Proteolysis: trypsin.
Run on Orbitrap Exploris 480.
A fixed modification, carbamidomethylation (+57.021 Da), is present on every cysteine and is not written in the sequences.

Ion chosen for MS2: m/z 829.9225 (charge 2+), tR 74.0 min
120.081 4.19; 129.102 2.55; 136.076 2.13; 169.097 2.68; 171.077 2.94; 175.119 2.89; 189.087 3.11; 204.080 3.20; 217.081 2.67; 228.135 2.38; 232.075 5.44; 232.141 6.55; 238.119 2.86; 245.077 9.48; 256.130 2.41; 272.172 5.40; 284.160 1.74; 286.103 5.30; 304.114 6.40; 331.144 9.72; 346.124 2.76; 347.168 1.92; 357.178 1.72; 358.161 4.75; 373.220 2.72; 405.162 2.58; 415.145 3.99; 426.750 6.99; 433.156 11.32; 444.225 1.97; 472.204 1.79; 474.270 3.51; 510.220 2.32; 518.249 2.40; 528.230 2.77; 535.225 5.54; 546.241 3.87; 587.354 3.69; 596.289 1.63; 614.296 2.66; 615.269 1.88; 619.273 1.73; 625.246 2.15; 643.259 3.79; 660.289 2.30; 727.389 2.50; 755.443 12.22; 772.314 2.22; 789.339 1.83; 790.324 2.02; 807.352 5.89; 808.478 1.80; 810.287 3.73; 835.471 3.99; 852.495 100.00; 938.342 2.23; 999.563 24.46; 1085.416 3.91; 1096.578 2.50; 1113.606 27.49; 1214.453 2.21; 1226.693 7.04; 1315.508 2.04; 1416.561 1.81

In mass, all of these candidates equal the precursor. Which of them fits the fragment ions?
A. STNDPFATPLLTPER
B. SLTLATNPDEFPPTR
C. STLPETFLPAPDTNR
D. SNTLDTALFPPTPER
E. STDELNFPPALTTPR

E, that is, STDELNFPPALTTPR. The counts of b and y ions that match are 2 for A, 2 for B, 2 for C, 1 for D and 17 for E.

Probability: 99%
Peak identities:
852.495,y8
1113.606,y10
999.563,y9
755.443,y7
433.156,b4
245.077,internal DE
1226.693,y11
426.750,y8^2
304.114,b3
807.352,b7
272.172,y2
286.103,b3-H2O
358.161,internal DEL
120.081,Imm-F
415.145,b4-H2O
835.471,y8-NH3
546.241,b5
643.259,b6-NH3
587.354,y5
474.270,y4
189.087,b2
171.077,b2-H2O
175.119,y1
528.230,b5-H2O
346.124,internal TDE
373.220,y3
169.097,internal PA
217.081,internal TD
405.162,a4
1096.578,y10-NH3
518.249,a5
228.135,internal LN
660.289,b6
790.324,b7-NH3
789.339,b7-H2O
472.204,internal DELN
357.178,internal ELN